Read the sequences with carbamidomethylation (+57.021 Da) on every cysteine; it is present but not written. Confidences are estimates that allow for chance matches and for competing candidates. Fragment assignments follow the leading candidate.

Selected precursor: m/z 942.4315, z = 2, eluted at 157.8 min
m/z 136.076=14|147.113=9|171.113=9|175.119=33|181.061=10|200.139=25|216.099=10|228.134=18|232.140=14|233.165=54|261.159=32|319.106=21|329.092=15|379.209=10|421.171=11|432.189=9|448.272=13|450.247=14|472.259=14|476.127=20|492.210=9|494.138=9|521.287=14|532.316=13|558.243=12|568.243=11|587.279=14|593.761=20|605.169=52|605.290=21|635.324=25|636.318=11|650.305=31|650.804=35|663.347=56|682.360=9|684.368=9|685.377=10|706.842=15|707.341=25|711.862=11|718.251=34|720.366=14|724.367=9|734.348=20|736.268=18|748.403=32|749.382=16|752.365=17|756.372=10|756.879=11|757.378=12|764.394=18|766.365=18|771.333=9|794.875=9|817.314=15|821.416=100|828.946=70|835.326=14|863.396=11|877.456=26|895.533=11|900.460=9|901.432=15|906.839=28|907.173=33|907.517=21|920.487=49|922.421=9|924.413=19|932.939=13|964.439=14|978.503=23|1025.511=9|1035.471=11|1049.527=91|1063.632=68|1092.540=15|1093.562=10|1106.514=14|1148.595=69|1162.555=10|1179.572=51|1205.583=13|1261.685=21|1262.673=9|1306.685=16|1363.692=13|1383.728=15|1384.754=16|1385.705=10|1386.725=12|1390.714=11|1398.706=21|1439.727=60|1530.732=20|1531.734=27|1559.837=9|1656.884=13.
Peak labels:
ion	m/z
y1 +R	175.12
y5	663.35
y6 +T	764.39
y7 +G	821.42
y8 +V	920.49
y9 +E	1049.53
y10 +V	1148.60
y11 +L	1261.69
y12 +E	1390.71
b4	494.14
b6 +EL	736.27
b7 +V	835.33
b3-H2O	329.09
b4-H2O	476.13
b5-H2O	605.17
b6-H2O	718.25
b7-CH4SO	771.33
a3	319.11
Y immonium	136.08
Peptide candidates:
- ECGM[Oxidation]ELVEVGTPYLDR (near certain)
Modified residues: oxidation on M4; Mass error: +2.3 ppm; Matched intensity: 31%; Backbone bonds with an ion: 9 of 15; Neutral mass: 1882.848 Da

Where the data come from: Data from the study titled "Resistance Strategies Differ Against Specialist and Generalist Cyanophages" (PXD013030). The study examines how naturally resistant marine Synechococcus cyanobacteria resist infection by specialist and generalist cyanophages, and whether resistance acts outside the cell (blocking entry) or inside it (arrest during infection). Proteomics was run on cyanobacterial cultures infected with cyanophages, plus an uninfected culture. Conditions of this sample: organism: Synechococcus; treatment: cyanophage infection. Proteins were digested with trypsin. The peptide ions were fragmented by HCD; the mass spectrometer was Q Exactive.